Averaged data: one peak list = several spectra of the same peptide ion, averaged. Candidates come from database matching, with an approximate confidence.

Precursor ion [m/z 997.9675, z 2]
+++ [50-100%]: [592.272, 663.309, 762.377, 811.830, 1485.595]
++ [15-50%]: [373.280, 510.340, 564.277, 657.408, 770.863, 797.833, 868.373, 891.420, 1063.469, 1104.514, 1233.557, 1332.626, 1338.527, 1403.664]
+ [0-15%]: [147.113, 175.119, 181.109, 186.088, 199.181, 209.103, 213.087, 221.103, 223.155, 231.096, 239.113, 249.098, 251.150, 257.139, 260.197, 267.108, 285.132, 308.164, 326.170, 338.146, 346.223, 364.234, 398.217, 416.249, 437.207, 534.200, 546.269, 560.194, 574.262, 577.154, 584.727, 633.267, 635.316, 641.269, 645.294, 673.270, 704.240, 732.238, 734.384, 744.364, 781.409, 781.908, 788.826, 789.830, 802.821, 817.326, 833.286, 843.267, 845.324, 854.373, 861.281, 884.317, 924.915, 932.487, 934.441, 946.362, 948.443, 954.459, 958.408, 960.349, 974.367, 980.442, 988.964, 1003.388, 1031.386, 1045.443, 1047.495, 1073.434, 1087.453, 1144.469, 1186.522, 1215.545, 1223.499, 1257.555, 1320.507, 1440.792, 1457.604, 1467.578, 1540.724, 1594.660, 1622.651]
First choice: Q[-17.0265]LTEHAVEGDC[+57.0215]DFHILK
Assignment confidence: high, 99%
Share of listed intensity explained: 77%; Cleavages seen: 14 of 16; Organism: Mus musculus
Explained peaks: 147.113 [y1] | 181.109 [internal HA-CO] | 209.103 [internal HA] | 213.087 [internal TE-H2O] | 223.155 [internal HI-CO] | 231.096 [internal TE] | 239.113 [internal EH-CO] | 249.098 [internal EH-H2O] | 251.150 [internal HI] | 257.139 [internal FH-CO] | 260.197 [y2] | 267.108 [internal EH] | 285.132 [internal FH] | 326.170 [b3] | 338.146 [internal EHA] | 364.234 [internal HIL] | 373.280 [y3] | 398.217 [internal FHI] | 437.207 [b4-H2O] | 510.340 [y4] | 560.194 [internal C[+57.0215]DFH] | 564.277 [a5] | 574.262 [b5-H2O] | 592.272 [b5] | 635.316 [a6] | 645.294 [b6-H2O] | 657.408 [y5] | 663.309 [b6] | 734.384 [a7] | 744.364 [b7-H2O] | 762.377 [b7] | 770.863 [y13++] | 802.821 [b14-H2O++] | 811.830 [b14++] | 868.373 [b15++] | 891.420 [b8] | 924.915 [b16++] | 948.443 [b9] | 988.964 [precursor-H2O++] | 1047.495 [y8] | 1063.469 [b10] | 1104.514 [y9] | 1215.545 [y10-H2O] | 1223.499 [b11] | 1233.557 [y10] | 1320.507 [b12-H2O] | 1332.626 [y11] | 1338.527 [b12] | 1403.664 [y12] | 1457.604 [a13] | 1467.578 [b13-H2O] | 1485.595 [b13] | 1540.724 [y13] | 1594.660 [a14] | 1622.651 [b14]

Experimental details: The sample material stems from Mus musculus. The data were collected using HCD fragmentation.